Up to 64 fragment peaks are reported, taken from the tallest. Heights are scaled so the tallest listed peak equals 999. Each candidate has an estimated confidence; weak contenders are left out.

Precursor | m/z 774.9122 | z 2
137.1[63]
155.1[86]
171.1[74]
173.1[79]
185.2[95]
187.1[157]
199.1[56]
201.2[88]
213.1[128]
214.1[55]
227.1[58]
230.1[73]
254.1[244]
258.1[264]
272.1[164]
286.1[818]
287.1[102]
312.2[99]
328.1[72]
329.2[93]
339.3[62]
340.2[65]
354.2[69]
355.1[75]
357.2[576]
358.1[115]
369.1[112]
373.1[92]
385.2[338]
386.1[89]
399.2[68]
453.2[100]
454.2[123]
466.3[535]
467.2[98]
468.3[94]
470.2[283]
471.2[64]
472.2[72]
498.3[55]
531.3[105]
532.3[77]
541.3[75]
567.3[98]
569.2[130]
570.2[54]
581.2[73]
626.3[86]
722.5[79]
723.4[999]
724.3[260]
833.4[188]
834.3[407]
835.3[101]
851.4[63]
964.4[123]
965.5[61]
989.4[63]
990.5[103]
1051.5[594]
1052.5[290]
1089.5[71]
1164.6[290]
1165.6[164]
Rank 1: LGDVISIQPC[+57.0215]PDVK[+8.0142] (firm)
PTMs: carbamidomethylation on C10 and a heavy SILAC label on K14
Calculated monoisotopic mass: 1547.8109 Da
Precursor mass error: -0.7 ppm
Share of listed intensity explained: 70%
Protein match: Transitional endoplasmic reticulum ATPase (VCP, P55072)
Location: 96-109
Organism: Homo sapiens
Neutral mass: 1547.810 Da
Fragment matches:
mz,ion
723.4,y6
286.1,b3
1051.5,y9
357.2,a4
466.3,y4
834.3,y7-NH3
385.2,b4
1164.6,y10
1052.5,y9 isotope
470.2,a5
258.1,a3
724.3,y6 isotope
254.1,y2
833.4,y7-H2O
1165.6,y10 isotope
964.4,y8
369.1,y3
835.3,y7-NH3 isotope
467.2,y4 isotope
567.3,b6-H2O
386.1,b4 isotope
155.1,y1
626.3,y5
171.1,b2
851.4,y7
137.1,y1-H2O
965.5,y8 isotope
498.3,b5

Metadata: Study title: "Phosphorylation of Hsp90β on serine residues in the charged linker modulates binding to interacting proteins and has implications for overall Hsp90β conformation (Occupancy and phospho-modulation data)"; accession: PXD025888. The biological material was derived from Homo sapiens. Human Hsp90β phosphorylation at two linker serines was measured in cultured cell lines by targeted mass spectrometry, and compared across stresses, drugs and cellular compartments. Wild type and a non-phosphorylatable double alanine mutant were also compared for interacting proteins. MS instrument: Orbitrap Fusion. Fragment tolerance: 0.5 m/z.